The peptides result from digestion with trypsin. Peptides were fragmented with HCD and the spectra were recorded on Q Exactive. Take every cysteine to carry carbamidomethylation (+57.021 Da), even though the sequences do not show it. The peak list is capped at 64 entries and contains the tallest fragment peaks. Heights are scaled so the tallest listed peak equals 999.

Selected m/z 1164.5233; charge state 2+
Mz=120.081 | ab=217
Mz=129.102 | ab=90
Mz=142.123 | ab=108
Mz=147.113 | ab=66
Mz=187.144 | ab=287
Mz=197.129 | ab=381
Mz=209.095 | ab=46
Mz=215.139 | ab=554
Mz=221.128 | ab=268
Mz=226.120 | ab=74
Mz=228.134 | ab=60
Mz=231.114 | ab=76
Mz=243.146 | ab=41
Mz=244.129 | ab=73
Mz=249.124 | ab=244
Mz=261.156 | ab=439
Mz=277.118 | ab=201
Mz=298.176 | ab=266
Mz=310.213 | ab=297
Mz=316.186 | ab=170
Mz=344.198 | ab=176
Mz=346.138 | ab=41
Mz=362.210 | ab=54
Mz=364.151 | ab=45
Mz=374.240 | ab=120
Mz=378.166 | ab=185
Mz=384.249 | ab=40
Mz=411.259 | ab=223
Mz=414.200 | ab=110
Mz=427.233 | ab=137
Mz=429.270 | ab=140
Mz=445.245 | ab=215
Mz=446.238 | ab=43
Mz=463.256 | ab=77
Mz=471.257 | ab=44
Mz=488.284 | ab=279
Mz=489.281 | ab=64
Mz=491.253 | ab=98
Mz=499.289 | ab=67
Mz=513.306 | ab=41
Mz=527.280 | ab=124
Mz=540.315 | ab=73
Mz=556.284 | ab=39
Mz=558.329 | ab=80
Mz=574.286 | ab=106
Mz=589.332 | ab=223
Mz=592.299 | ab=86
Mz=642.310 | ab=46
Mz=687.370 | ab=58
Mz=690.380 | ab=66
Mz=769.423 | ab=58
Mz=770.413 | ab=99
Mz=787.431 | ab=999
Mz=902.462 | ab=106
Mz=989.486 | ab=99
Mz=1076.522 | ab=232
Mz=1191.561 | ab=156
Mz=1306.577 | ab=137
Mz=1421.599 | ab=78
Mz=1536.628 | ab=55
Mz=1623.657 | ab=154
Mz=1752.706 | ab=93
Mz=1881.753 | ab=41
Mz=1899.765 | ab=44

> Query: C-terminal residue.
The residue is lysine (K).

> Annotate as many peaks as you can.
120.081 (imm(F)), 129.102 (y1-18), 147.113 (y1), 187.144 (a2), 197.129 (b2-18), 215.139 (b2), 221.128 (internal-TF-28), 228.134 (internal-NI), 231.114 (internal-TF-18), 243.146 (y2-18), 244.129 (y2-17), 249.124 (internal-TF), 261.156 (y2), 277.118 (internal-FE), 298.176 (internal-TLT-18), 310.213 (b3-18), 316.186 (internal-TLT), 344.198 (internal-LTF-18), 346.138 (internal-FES-18), 362.210 (internal-LTF), 364.151 (internal-FES), 374.240 (y3), 378.166 (internal-TFE), 411.259 (b4-18), 414.200 (internal-PTTN), 429.270 (b4), 463.256 (internal-TLTF), 471.257 (y4-17), 488.284 (y4), 491.253 (internal-LTFE), 527.280 (internal-PTTNI), 558.329 (b5-18), 589.332 (y5), 687.370 (b6-18), 690.380 (y6), 769.423 (y7-18), 770.413 (y7-17), 787.431 (y7), 902.462 (y8), 989.486 (y9), 1076.522 (y10), 1191.561 (y11), 1306.577 (y12), 1421.599 (y13), 1536.628 (y14), 1623.657 (y15), 1752.706 (y16), 1881.753 (y17-18), 1899.765 (y17)

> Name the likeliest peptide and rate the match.
ITLTFESDDN[Deamidated]DSSDPTTNINK
Estimated confidence: 99%